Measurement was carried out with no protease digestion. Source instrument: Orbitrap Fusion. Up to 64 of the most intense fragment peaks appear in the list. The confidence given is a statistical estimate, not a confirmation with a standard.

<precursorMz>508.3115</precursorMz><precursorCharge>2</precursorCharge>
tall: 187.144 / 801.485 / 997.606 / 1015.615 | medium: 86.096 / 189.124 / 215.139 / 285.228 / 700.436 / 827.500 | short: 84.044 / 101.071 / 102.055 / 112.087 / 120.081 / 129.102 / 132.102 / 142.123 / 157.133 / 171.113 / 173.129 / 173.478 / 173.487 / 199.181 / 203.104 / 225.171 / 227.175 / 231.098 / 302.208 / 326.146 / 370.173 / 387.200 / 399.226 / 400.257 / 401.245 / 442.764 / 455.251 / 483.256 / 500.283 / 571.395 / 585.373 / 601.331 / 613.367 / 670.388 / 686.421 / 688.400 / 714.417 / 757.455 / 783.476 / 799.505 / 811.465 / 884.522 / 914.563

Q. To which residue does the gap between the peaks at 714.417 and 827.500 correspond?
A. gap=113.083; residue=leucine or isoleucine (L/I); residue mass=113.084

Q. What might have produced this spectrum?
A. {"TLTERLLGI": "99%"}

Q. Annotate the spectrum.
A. immonium E-H2O = 84.044; immonium L/I = 86.096; immonium E = 102.055; immonium R-NH3 = 112.087; y1 = 132.102; y2-H2O = 171.113; a2 = 187.144; y2 = 189.124; int. LL-CO = 199.181; int. TE-CO = 203.104; b2 = 215.139; int. LL = 227.175; int. TE = 231.098; y3 = 302.208; int. TER = 387.200; y7++ = 401.245; b8++ = 442.764; int. LTER = 500.283; y5 = 571.395; b5 = 601.331; a6 = 686.421; y6 = 700.436; b6 = 714.417; y7-H2O = 783.476; a7 = 799.505; y7 = 801.485; b7 = 827.500; b8 = 884.522; y8 = 914.563; precursor = 1015.615

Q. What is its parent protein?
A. Peroxisome biogenesis factor 2 (PEX2, P28328), residues 165 to 173.

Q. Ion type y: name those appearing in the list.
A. y1, y2, y3, y5, y6, y7 and y8.

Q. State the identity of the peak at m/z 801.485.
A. m/z 801.485 is assigned as y7, that is, the last 7 residues (TERLLGI), charge 1+.